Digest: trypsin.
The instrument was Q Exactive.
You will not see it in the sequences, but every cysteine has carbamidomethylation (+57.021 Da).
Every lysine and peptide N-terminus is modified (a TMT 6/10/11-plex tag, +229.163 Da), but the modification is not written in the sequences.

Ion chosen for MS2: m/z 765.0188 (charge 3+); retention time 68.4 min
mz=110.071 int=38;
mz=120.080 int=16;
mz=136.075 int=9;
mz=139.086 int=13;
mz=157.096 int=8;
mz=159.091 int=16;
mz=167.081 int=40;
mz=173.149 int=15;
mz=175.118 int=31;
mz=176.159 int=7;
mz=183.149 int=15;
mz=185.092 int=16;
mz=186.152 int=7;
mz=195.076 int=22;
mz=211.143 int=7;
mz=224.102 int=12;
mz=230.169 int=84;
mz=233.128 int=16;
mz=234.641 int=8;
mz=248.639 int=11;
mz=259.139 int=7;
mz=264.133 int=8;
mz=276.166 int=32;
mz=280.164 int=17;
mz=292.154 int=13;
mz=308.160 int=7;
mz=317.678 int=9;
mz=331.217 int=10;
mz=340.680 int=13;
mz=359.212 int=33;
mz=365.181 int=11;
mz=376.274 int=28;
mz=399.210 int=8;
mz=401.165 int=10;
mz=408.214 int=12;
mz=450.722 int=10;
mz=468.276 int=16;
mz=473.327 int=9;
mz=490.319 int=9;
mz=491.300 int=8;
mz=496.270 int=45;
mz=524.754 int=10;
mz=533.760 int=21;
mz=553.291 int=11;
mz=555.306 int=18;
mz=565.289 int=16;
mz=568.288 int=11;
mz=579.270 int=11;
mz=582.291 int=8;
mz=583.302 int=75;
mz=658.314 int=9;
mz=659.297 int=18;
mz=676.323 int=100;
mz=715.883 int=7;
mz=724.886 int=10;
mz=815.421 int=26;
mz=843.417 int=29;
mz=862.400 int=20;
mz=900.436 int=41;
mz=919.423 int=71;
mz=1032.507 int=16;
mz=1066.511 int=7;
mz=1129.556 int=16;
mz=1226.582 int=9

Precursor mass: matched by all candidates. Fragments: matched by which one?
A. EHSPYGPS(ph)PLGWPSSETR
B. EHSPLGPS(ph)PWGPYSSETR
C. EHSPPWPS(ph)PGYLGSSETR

The answer is EHSPYGPS(ph)PLGWPSSETR, option A.

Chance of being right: 99%
Matched peaks: immonium H = 110.071; immonium Y = 136.075; int. SP-28 = 157.096; immonium W = 159.091; int. SP-18 = 167.081; y1 = 175.118; int. PL-28 = 183.149; int. SP = 185.092; int. PL = 211.143; tag ion = 230.169; b2(2+) = 248.639; y2-17 = 259.139; y2 = 276.166; b3(2+) = 292.154; a1 = 331.217; b4(2+) = 340.680; b1 = 359.212; int. PSSE = 401.165; b6(2+) = 450.722; a2 = 468.276; b2 = 496.270; b8-98(2+) = 533.760; a3 = 555.306; y10(2+) = 565.289; y5 = 579.270; b9-98(2+) = 582.291; b3 = 583.302; y6-18 = 658.314; y6-17 = 659.297; y6 = 676.323; a5 = 815.421; b5 = 843.417; y7 = 862.400; b6 = 900.436; y8 = 919.423; y9 = 1032.507; b8-98 = 1066.511; y10 = 1129.556